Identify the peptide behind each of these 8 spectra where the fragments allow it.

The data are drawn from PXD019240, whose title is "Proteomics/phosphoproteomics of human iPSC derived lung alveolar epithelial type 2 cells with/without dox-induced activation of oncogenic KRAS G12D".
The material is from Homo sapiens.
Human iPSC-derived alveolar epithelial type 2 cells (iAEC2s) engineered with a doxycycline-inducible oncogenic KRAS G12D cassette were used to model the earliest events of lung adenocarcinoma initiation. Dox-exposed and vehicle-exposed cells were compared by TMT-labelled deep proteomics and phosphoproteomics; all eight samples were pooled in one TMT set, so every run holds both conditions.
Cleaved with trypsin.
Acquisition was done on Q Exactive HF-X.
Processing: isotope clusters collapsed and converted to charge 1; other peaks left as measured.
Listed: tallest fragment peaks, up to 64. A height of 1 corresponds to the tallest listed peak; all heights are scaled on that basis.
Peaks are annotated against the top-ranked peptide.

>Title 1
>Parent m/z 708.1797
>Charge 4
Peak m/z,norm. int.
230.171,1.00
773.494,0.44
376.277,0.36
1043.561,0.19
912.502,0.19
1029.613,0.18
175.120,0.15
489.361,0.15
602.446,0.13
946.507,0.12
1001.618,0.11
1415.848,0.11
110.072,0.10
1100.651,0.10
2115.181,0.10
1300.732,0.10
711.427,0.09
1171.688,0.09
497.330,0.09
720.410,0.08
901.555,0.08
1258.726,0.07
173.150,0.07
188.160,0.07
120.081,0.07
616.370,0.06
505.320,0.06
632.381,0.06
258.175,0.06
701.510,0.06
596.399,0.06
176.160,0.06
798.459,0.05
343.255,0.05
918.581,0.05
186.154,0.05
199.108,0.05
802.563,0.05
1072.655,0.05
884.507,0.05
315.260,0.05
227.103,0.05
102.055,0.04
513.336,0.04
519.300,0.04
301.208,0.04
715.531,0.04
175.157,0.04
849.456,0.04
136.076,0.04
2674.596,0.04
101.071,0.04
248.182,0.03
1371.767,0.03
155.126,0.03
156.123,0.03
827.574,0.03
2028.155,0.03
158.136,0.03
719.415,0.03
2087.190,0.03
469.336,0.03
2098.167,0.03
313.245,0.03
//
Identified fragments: 376.277 [y1 +K(tmt)], 489.361 [y2 +L], 602.446 [y3 +L], 715.531 [y4 +I], 802.563 [y5 +S], 301.208 [b1 +(tmt)-A], 773.494 [b3 +K(tmt)D], 901.555 [b4 +Q], 1029.613 [b5 +Q], 1100.651 [b6 +A], 1171.688 [b7 +A], 1300.732 [b8 +E], 1371.767 [b9 +A], 2028.155 [b13], 2115.181 [b14 +S], 2098.167 [b14-NH3], 1001.618 [a5], 1072.655 [a6], 2087.190 [a14], 101.071 [imm(Q)], 102.055 [imm(E)], 230.171 [whole tag]
Proposed sequence: (tmt)-AK(tmt)DQQAAEANK(tmt)NASILLK(tmt)
ID confidence: 0.99

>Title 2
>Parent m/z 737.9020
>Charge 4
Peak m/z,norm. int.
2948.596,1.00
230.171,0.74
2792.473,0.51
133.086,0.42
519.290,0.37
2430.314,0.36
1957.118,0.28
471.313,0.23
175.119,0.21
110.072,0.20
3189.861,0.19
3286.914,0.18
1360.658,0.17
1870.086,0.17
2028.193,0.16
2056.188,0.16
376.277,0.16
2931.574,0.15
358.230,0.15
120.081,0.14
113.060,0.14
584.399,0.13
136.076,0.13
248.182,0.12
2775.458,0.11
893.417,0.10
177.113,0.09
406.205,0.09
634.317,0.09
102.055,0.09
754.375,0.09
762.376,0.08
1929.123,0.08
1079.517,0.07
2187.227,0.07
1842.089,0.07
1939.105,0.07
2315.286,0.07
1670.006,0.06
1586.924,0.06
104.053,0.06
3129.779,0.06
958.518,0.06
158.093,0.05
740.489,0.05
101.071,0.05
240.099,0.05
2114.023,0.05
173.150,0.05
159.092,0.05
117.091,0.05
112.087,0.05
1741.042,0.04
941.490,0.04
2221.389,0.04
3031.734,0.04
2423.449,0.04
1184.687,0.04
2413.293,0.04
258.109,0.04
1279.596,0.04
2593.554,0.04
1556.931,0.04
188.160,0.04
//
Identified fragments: 175.119 [y1 +R], 406.205 [y4 +GSS], 519.290 [y5 +L], 634.317 [y6 +D], 762.376 [y7 +Q], 893.417 [y8 +M], 1079.517 [y10 +SV], 1279.596 [y12 +AE], 958.518 [b6], 1184.687 [b8 +LL], 1670.006 [b10 +K(tmt)Q], 1741.042 [b11 +A], 1870.086 [b12 +E], 1957.118 [b13 +S], 2056.188 [b14 +V], 2187.227 [b15 +M], 2315.286 [b16 +Q], 2430.314 [b17 +D], 158.093 [y1-NH3], 941.490 [b6-NH3], 1939.105 [b13-H2O], 2413.293 [b17-NH3], 1842.089 [a12], 1929.123 [a13], 2028.193 [a14], 2948.596 [p], 101.071 [imm(Q)], 102.055 [imm(E)], 104.053 [imm(M)], 112.087 [imm(R-NH3)], 230.171 [whole tag]
Proposed sequence: (tmt)-TVNREELLK(tmt)QAESVMQDLGSSR
ID confidence: 0.99

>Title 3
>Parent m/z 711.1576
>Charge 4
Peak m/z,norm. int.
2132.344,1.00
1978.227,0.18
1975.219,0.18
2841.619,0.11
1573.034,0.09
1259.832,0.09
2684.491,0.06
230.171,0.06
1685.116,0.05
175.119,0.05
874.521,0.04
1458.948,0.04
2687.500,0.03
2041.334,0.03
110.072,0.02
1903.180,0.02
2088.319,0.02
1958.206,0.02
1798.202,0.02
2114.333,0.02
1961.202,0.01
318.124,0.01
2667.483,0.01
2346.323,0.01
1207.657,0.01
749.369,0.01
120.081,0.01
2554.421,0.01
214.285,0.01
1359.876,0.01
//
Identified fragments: 175.119 [y1 +R], 749.369 [b4], 2346.323 [b14], 2554.421 [b16 +AH], 2667.483 [b17 +I], 2841.619 [p], 110.072 [imm(H)], 120.081 [imm(F)], 230.171 [whole tag]
Proposed sequence: (tmt)-EENFVSPK(tmt)EEVK(tmt)LEAHIR
ID confidence: 0.60

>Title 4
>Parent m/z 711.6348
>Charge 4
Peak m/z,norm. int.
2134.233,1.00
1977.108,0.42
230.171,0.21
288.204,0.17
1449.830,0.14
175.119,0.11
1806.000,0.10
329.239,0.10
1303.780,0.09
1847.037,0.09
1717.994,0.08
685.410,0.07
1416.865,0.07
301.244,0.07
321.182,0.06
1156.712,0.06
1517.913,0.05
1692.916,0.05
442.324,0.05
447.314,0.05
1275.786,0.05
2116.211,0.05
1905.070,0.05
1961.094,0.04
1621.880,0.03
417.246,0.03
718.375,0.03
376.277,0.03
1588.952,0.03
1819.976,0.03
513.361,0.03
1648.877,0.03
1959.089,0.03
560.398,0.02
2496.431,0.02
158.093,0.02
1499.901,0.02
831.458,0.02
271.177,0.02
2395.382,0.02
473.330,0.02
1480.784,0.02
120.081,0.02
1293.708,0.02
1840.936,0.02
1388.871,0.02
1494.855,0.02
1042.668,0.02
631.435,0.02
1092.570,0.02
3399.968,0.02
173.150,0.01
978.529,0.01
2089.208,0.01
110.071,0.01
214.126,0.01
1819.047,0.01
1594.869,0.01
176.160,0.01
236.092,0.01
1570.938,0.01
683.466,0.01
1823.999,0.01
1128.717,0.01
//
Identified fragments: 376.277 [y1 +K(tmt)], 447.314 [y2 +A], 560.398 [y3 +L], 631.435 [y4 +A], 1480.784 [b10], 120.081 [imm(F)], 230.171 [whole tag]
Proposed sequence: (tmt)-SSQGASNFDK(tmt)LMDGTSQALAK(tmt)
ID confidence: 0.90

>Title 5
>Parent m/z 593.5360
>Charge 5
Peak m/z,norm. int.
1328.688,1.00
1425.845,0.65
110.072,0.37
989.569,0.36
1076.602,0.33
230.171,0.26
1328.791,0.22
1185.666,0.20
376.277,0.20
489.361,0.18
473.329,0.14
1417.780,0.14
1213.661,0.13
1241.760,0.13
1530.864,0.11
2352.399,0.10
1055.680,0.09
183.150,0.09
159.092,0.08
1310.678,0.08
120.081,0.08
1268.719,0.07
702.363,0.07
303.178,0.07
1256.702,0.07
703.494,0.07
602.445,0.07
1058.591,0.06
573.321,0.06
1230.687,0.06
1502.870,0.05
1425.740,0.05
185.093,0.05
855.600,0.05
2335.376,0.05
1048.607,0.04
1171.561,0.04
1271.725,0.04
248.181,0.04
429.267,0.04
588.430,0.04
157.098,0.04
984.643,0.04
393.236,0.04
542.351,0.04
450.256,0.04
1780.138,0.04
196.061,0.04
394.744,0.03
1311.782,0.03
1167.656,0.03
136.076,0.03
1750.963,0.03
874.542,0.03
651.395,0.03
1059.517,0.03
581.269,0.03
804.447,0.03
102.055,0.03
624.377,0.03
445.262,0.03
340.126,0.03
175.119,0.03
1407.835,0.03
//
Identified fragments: 376.277 [y1 +K(tmt)], 473.329 [y2 +P], 855.600 [y5 +LLR], 984.643 [y6 +E], 1055.680 [y7 +A], 1241.760 [y8 +W], 1328.791 [y9 +S], 1425.845 [y10 +P], 874.542 [b4], 989.569 [b5 +D], 1076.602 [b6 +S], 1213.661 [b7 +H], 1328.688 [b8 +D], 1425.740 [b9 +P], 1407.835 [y10-H2O], 1058.591 [b6-H2O], 1310.678 [b8-H2O], 1048.607 [a6], 1185.666 [a7], 157.098 [PS-CO internal], 185.093 [PS internal], 340.126 [DSH internal], 102.055 [imm(E)], 110.072 [imm(H)], 159.092 [imm(W)], 230.171 [whole tag]
Proposed sequence: (tmt)-EGTK(tmt)DSHDPLPSWAELLRPK(tmt)
ID confidence: 0.99

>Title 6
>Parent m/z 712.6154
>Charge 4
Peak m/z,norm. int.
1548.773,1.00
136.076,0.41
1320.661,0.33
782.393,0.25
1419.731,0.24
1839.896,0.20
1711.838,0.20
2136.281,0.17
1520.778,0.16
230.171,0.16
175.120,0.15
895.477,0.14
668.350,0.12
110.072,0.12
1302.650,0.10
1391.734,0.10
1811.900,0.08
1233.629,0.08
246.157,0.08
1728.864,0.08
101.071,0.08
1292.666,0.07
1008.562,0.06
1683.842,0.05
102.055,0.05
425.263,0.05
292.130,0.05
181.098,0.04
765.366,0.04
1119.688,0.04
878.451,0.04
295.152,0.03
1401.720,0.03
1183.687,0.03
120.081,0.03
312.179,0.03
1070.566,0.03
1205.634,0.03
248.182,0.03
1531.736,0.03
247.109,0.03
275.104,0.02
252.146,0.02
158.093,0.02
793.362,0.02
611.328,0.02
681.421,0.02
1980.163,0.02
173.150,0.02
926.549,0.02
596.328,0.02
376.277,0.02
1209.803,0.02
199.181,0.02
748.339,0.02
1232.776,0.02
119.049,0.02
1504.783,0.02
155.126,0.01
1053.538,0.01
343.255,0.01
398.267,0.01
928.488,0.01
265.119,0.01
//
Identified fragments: 175.120 [y1 +R], 312.179 [y2 +H], 425.263 [y3 +L], 611.328 [y5 +GE], 668.350 [y6 +G], 782.393 [y7 +N], 895.477 [y8 +L], 1008.562 [y9 +L], 1070.566 [b7], 1233.629 [b8 +Y], 1320.661 [b9 +S], 1419.731 [b10 +V], 1548.773 [b11 +E], 1711.838 [b12 +Y], 1839.896 [b13 +Q], 158.093 [y1-NH3], 295.152 [y2-NH3], 765.366 [y7-NH3], 878.451 [y8-NH3], 1053.538 [b7-NH3], 1302.650 [b9-H2O], 1401.720 [b10-H2O], 1531.736 [b11-NH3], 1205.634 [a8], 1292.666 [a9], 1391.734 [a10], 1520.778 [a11], 1683.842 [a12], 1811.900 [a13], 292.130 [YQ internal], 101.071 [imm(Q)], 102.055 [imm(E)], 110.072 [imm(H)], 136.076 [imm(Y)], 230.171 [whole tag]
Proposed sequence: (tmt)-C(cam)ERPLQGYSVEYQLLNGGELHR
ID confidence: 0.99

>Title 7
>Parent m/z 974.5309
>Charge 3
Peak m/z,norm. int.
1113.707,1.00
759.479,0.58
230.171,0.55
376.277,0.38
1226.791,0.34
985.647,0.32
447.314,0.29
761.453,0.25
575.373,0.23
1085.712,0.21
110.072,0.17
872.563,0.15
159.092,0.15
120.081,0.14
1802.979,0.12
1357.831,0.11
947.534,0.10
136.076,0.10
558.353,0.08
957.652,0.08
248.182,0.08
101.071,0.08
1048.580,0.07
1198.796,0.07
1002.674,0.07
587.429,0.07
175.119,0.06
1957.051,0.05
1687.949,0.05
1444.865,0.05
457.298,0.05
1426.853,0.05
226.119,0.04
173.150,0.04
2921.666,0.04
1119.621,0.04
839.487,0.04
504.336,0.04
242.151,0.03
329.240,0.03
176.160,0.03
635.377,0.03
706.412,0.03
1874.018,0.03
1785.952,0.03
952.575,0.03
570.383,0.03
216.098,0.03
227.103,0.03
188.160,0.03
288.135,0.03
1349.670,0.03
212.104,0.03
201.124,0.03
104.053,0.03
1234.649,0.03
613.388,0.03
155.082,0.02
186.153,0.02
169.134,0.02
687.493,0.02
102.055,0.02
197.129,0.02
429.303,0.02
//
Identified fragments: 376.277 [y1 +K(tmt)], 447.314 [y2 +A], 575.373 [y3 +Q], 761.453 [y4 +W], 947.534 [y5 +W], 1048.580 [y6 +T], 1119.621 [y7 +A], 1234.649 [y8 +D], 1349.670 [y9 +D], 587.429 [b1 +(tmt)-K(tmt)], 759.479 [b3 +GD], 872.563 [b4 +I], 985.647 [b5 +L], 1113.707 [b6 +Q], 1226.791 [b7 +I], 1357.831 [b8 +M], 1444.865 [b9 +S], 1687.949 [b11 +QD], 1802.979 [b12 +D], 1874.018 [b13 +A], 429.303 [y2-H2O], 1426.853 [b9-H2O], 1785.952 [b12-NH3], 1957.051 [b14-H2O], 957.652 [a5], 1085.712 [a6], 1198.796 [a7], 216.098 [SQ internal], 242.151 [LQ internal], 288.135 [TW internal], 101.071 [imm(Q)], 104.053 [imm(M)], 159.092 [imm(W)], 230.171 [whole tag]
Proposed sequence: (tmt)-K(tmt)GDILQIMSQDDATWWQAK(tmt)
ID confidence: 0.99

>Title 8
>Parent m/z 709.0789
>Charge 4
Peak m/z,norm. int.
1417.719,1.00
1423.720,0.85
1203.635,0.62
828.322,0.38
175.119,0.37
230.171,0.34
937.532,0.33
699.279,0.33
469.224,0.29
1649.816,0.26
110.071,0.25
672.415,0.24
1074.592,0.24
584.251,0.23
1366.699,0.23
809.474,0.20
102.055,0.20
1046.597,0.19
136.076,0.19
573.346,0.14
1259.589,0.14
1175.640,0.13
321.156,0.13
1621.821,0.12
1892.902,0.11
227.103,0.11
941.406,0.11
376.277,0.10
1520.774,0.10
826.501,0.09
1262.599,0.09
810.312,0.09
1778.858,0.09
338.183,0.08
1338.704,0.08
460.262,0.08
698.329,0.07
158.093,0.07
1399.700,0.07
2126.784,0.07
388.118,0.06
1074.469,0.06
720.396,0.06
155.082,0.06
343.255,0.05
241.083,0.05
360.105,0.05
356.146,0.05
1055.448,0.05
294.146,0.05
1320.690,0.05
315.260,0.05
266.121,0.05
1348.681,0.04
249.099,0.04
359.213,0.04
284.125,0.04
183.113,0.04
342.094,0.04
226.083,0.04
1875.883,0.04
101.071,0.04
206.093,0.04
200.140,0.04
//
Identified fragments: 175.119 [y1 +R], 338.183 [y2 +Y], 469.224 [y3 +M], 584.251 [y4 +D], 699.279 [y5 +D], 828.322 [y6 +E], 941.406 [y7 +L], 1055.448 [y8 +N], 359.213 [b1 +(tmt)-E], 460.262 [b2 +T], 573.346 [b3 +I], 672.415 [b4 +V], 809.474 [b5 +H], 937.532 [b6 +Q], 1074.592 [b7 +H], 1203.635 [b8 +E], 1366.699 [b9 +Y], 1423.720 [b10 +G], 1520.774 [b11 +P], 1649.816 [b12 +E], 1778.858 [b13 +E], 1892.902 [b14 +N], 158.093 [y1-NH3], 321.156 [y2-NH3], 810.312 [y6-H2O], 1348.681 [b9-H2O], 1875.883 [b14-NH3], 1046.597 [a7], 1175.640 [a8], 1338.704 [a9], 1621.821 [a12], 155.082 [GP internal], 227.103 [PE internal], 284.125 [GPE internal], 342.094 [EDD-H2O internal], 356.146 [PEE internal], 360.105 [EDD internal], 101.071 [imm(Q)], 102.055 [imm(E)], 110.071 [imm(H)], 136.076 [imm(Y)], 230.171 [whole tag]
Proposed sequence: (tmt)-ETIVHQHEYGPEENLEDDMYR
ID confidence: 0.99